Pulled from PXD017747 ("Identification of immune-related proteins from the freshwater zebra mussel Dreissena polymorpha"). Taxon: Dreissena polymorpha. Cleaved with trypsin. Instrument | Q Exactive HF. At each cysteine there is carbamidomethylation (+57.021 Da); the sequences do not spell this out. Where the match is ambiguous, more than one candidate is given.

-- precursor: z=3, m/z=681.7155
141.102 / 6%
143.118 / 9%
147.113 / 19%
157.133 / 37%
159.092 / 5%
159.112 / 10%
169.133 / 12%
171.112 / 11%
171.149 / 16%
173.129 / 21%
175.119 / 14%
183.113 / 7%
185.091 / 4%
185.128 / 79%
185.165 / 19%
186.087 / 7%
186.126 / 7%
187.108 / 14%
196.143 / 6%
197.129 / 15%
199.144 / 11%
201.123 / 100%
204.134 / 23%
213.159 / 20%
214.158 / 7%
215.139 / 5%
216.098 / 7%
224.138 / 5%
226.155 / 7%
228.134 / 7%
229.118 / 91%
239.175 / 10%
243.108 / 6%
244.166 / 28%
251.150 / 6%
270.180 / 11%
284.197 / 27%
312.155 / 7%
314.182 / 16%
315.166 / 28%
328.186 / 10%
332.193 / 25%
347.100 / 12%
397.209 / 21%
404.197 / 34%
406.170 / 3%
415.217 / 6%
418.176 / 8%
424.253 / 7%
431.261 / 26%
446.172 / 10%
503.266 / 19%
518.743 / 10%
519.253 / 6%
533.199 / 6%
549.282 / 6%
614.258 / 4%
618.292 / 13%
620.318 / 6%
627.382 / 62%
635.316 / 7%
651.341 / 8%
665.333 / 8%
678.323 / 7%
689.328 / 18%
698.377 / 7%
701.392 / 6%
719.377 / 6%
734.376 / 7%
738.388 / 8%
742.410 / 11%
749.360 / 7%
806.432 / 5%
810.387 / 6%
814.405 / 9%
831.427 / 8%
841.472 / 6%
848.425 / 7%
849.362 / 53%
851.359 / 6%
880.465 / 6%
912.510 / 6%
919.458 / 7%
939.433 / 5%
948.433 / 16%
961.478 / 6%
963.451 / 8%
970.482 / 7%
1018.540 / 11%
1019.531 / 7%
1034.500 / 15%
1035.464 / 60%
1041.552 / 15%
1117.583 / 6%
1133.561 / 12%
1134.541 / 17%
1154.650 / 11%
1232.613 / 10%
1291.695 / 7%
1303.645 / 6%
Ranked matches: {"IAVVANPSHLEAVDPVVQGK": 0.99}
Modified residues: none
Theoretical neutral mass: 2042.1160 Da
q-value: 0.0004
Species: Dreissena polymorpha
Observed mass: 2042.125 Da
Stretches of unproven order: I1-A2, V4-N6, P7-S8, P15-V16
Peak identities: y(1) (147.113); y(2) (204.134); y(3) (332.193); y(4) (431.261); y(6) (627.382); y(7) (742.410); y(8) (841.472); y(9) (912.510); y(10) (1041.552); y(11) (1154.650); y(12) (1291.695); y(14)²⁺ (738.388); y(17)²⁺ (880.465); b(2) (185.128); b(3) (284.197); y(2)-NH3 (187.108); y(3)-H2O (314.182); y(3)-NH3 (315.166); a(2) (157.133); int AVV (270.180); int VDP (312.155); int PVVQ (424.253); int PSHLEA (635.316)
Probably co-isolated: DLVSVCADVCPK (2+, m/z 681.82): b(2) (229.118); y(2) (244.166); b(3) (328.186); y(3) (404.197); b(4) (415.217); y(4) (503.266); y(5) (618.292); y(6) (689.328); y(7) (849.362); y(8) (948.433); y(9) (1035.464)